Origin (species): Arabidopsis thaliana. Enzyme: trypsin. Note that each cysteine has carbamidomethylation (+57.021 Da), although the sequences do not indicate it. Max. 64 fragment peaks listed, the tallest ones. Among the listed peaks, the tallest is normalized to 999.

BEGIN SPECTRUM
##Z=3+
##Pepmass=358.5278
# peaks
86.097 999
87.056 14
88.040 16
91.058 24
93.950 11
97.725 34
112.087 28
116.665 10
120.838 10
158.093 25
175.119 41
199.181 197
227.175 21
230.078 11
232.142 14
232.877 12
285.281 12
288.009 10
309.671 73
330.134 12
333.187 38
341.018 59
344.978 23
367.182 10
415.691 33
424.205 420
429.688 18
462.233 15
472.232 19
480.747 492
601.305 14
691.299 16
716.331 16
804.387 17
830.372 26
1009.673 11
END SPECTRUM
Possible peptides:
1. IINDRETGR | 99%
Calculated mass: 1072.5625 Da; Precursor mass error: -0.9 ppm; Bond coverage: 8 of 8; Stretches of unproven order: none
Interpreted peaks: 86.097 [imm. L/I], 87.056 [imm. N], 88.040 [imm. D], 112.087 [imm. R-NH3], 158.093 [y1-NH3], 175.119 [y1], 199.181 [a2], 227.175 [b2], 230.078 [internal ND], 232.142 [y2], 309.671 [y5²⁺], 333.187 [y3], 367.182 [y6²⁺], 415.691 [y7-NH3²⁺], 424.205 [y7²⁺], 462.233 [y4], 472.232 [y8-NH3²⁺], 480.747 [y8²⁺], 601.305 [y5-NH3], 716.331 [y6-NH3], 830.372 [y7-NH3]